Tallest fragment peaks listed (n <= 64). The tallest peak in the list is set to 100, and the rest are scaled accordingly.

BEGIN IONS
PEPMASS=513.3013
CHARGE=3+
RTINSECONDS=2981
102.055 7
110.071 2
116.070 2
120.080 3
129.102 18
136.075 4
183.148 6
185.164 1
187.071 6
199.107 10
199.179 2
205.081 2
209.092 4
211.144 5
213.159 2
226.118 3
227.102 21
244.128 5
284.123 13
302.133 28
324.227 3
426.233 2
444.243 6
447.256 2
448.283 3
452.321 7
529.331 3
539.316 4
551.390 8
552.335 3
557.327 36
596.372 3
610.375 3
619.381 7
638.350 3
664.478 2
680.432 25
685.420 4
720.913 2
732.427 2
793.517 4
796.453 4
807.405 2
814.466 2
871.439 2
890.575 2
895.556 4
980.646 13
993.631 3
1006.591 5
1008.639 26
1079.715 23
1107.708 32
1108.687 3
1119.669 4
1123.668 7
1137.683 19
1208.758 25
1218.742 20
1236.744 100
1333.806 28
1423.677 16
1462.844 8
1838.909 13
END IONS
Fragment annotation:
205.081 y2 +EG
302.133 y3 +P
244.128 b2 +KD
444.243 b4 +TV
557.327 b5 +I
685.420 b6 +K
895.556 b8 +PL
448.283 b8++
1008.639 b9 +L
1107.708 b10 +V
1236.744 b11 +E
1333.806 b12 +P
1462.844 b13 +E
187.071 y2-H2O
284.123 y3-H2O
226.118 b2-H2O
227.102 b2-NH3
426.233 b4-H2O
539.316 b5-H2O
1218.742 b11-H2O
529.331 a5
980.646 a9
1079.715 a10
1208.758 a11
183.148 internal-PL-CO
185.164 internal-VI-CO
211.144 internal-PL
213.159 internal-VI
324.227 internal-PLL
452.321 internal-IKPL
552.335 internal-PLLVE
102.055 imm. E
Best candidate: KDTVIKPLLVEPEG [0.99]
Molecular formula: C70H120N16O22; Matched intensity: 71%; Cleavages seen: 10 of 13; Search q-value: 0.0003; Protein's organism: Bos taurus; Neutral mass: 1536.882 Da; Order taken from the database: K1-D2, T3-V4, P7-L8

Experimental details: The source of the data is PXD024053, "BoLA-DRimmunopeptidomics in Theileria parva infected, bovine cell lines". Sample origin: Bos taurus. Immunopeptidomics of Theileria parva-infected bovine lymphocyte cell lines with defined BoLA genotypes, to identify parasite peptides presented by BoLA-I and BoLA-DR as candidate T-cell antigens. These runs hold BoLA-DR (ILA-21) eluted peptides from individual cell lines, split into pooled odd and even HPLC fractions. Which protease was used? None; the peptides were measured undigested.